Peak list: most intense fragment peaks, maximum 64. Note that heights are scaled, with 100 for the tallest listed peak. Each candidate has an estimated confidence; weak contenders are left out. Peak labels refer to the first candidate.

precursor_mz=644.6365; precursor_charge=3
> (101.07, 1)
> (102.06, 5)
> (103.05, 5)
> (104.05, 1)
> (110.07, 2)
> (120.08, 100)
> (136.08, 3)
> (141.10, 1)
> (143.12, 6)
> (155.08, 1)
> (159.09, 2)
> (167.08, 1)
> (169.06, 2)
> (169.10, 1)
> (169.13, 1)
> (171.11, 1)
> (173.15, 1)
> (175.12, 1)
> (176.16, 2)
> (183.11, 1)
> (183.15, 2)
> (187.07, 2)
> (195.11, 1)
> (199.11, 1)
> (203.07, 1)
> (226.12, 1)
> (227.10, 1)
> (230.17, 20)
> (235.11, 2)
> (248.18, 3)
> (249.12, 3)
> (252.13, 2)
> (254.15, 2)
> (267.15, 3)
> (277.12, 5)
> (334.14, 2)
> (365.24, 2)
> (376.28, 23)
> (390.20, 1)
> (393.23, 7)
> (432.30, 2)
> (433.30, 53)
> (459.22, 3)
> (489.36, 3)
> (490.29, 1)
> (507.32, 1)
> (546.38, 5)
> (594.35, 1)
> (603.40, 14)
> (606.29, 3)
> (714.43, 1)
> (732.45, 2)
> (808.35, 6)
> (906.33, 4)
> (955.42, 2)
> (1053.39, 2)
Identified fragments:
- 376.28: y1
- 433.30: y2
- 546.38: y3
- 603.40: y4
- 732.45: y5
- 390.20: b1
- 906.33: b5
- 1053.39: b6
- 714.43: y5-H2O
- 459.22: b2-H3PO4
- 606.29: b3-H3PO4
- 808.35: b5-H3PO4
- 955.42: b6-H3PO4
- 143.12: internal GI-CO
- 169.06: internal EG-H2O
- 171.11: internal GI
- 187.07: internal EG
- 203.07: internal SD
- 235.11: internal FS
- 249.12: internal FE-CO
- 277.12: internal FE
- 334.14: internal FEG
- 102.06: immonium E
- 120.08: immonium F
- 230.17: intact tag
First choice: (+229.16)-C(+57.02)S(+79.97)FSDFFEGIGK(+229.16) 70%; else (+229.16)-C(+57.02)SFS(+79.97)DFFEGIGK(+229.16) 30%
These differ only in where the modification sits.
Source protein: Transcription factor Gibbin (AHDC1, Q5TGY3); Precursor neutral mass: 1930.888 Da

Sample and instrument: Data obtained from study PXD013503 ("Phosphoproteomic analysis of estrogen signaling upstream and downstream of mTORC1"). In terms of species, the sample is from Homo sapiens. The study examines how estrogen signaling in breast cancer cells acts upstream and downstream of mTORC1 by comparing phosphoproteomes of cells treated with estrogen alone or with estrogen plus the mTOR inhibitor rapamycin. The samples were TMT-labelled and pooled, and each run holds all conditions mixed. Acquisition instrument: Q Exactive.